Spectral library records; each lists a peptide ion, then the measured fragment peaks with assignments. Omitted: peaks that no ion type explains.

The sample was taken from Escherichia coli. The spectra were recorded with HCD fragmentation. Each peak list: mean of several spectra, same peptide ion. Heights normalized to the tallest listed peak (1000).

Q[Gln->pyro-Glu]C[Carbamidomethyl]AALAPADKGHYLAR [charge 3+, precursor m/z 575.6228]
- 136.076  257 = imm. Y
- 175.119  291 = y1
- 272.070  208 = b2
- 284.125  96 = internal PAD
- 343.108  614 = b3
- 414.145  358 = b4
- 515.776  90 = y9²⁺
- 564.302  1000 = y10²⁺
- 591.312  172 = y11-NH3²⁺
- 599.821  475 = y11²⁺
- 656.364  125 = y12²⁺
- 691.883  88 = y13²⁺
- 716.385  228 = y6
- 844.482  109 = y7
- 959.510  97 = y8
- 1127.597  114 = y10
Conf.: 0.99